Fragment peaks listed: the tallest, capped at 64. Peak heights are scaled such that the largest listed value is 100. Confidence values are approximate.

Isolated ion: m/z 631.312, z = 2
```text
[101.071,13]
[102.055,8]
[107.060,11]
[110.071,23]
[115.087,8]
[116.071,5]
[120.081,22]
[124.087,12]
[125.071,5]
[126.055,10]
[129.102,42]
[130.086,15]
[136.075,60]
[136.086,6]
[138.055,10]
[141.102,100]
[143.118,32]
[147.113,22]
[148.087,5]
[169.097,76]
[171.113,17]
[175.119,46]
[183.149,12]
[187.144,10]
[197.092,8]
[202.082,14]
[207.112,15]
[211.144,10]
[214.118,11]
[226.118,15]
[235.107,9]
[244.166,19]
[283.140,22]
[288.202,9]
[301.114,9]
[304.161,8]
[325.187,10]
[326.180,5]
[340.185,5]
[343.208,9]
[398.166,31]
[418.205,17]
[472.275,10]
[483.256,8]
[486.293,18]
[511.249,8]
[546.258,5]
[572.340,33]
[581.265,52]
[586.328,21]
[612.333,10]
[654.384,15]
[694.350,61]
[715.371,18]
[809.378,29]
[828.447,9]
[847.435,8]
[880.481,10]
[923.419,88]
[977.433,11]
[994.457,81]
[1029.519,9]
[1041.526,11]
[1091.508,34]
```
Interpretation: VAPANDIYNER, 99%
Matched intensity: 59% | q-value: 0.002 | Residues whose order the peaks leave open: V1-A2
Annotated peaks:
102.055: immonium E
136.075: immonium Y
141.102: int AP-CO
143.118: a2
169.097: int AP
171.113: b2
175.119: y1
283.140: int PAN
301.114: int AND
304.161: y2
398.166: int PAND
418.205: y3
511.249: int PANDI
546.258: y9^2+
581.265: y4
694.350: y5
809.378: y6
923.419: y7
977.433: y8-NH3
994.457: y8
1091.508: y9

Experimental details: Digested with trypsin. Tandem mass spectra were obtained on Q Exactive by means of HCD fragmentation.